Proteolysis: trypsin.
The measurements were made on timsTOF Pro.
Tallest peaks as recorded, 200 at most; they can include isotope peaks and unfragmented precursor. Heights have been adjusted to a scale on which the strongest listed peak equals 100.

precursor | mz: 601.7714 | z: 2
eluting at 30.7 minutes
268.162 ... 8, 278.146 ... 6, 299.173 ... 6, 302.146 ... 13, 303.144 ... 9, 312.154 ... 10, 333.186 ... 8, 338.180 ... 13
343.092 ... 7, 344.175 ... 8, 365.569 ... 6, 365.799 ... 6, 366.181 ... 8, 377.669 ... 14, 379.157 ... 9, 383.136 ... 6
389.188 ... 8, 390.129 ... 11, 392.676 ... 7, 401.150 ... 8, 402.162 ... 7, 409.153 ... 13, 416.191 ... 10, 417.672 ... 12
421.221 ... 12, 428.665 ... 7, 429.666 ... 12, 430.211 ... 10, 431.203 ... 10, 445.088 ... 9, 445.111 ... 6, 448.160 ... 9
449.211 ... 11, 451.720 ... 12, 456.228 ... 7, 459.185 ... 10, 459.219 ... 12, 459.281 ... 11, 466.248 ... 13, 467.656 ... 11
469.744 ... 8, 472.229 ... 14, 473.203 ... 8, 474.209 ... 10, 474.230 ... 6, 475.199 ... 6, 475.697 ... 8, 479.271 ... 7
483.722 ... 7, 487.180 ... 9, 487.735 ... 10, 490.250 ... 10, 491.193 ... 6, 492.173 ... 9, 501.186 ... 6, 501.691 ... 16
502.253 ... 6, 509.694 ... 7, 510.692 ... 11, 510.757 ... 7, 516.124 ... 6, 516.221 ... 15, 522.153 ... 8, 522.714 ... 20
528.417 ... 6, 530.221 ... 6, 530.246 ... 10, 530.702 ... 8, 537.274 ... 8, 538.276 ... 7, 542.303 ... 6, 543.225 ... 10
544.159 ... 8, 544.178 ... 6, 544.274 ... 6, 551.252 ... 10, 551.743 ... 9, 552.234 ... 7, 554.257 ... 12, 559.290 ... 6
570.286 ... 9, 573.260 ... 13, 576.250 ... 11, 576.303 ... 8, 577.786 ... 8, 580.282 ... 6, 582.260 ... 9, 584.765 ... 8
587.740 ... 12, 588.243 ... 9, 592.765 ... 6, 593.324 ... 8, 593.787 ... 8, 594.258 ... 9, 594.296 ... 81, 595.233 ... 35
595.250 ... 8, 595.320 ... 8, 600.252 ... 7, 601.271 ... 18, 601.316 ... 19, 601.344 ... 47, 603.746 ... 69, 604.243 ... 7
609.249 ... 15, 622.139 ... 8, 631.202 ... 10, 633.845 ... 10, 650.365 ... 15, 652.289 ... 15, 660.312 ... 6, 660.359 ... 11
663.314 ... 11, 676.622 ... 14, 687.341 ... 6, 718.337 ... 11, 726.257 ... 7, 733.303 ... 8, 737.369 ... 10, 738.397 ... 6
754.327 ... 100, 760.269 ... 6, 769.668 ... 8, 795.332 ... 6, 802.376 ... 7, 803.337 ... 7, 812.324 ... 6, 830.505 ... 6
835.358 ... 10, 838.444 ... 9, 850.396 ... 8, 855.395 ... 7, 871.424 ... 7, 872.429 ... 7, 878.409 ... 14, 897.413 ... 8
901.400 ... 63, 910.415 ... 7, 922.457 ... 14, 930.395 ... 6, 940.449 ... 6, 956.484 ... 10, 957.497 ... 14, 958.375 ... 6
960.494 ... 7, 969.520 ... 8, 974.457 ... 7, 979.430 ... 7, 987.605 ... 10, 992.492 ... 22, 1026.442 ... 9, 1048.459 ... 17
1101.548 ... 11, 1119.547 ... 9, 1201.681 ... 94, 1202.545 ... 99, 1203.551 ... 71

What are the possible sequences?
{"GPFFC(cam)GAGAYR": "99%"}

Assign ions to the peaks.
  302.146 b3
  338.180 y2
  377.669 y7^2
  421.221 a4
  431.203 b4-H2O
  449.211 b4
  466.248 y4
  516.221 y9-NH3^2
  537.274 y5
  573.260 y10^2
  592.765 precursor-H2O^2
  594.296 y6
  609.249 b5
  754.327 y7
  901.400 y8
  1048.459 y9

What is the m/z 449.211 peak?
m/z 449.211 is identified as b4, representing the first 4 residues (GPFF), charge 1+.